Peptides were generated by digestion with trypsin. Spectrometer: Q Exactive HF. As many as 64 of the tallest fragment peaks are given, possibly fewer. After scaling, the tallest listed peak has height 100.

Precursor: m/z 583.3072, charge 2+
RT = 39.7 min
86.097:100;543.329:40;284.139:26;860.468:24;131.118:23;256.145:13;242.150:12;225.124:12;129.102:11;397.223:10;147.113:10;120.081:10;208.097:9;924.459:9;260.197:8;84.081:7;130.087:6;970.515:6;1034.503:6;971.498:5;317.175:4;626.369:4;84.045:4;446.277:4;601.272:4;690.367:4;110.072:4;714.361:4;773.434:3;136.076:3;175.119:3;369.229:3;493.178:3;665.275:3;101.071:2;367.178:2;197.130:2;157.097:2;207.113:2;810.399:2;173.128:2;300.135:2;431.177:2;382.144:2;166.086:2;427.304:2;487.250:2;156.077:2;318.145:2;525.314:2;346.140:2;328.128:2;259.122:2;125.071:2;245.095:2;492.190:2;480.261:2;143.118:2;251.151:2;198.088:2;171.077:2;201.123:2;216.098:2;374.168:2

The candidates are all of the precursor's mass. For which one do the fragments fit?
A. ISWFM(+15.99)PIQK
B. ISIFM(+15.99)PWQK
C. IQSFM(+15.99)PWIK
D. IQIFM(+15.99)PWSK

The answer is C. Per candidate, the matched b and y ions number 2 for A, 2 for B, 7 for C and 3 for D.

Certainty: 0.99
Marked peaks: 84.045: imm. Q-NH3, 84.081: imm. K-NH3, 86.097: imm. L/I, 101.071: imm. Q, 120.081: imm. F, 129.102: y1-H2O, 130.087: y1-NH3, 147.113: y1, 198.088: int. QS-H2O, 216.098: int. QS, 225.124: b2-NH3, 242.150: b2, 245.095: int. M(+15.99)P, 256.145: int. PW-CO, 260.197: y2, 284.139: int. PW, 382.144: int. SFM(+15.99), 397.223: int. PWI, 431.177: int. M(+15.99)PW, 446.277: y3, 543.329: y4, 626.369: y5-CH4SO, 690.367: y5, 773.434: y6-CH4SO, 860.468: y7-CH4SO, 924.459: y7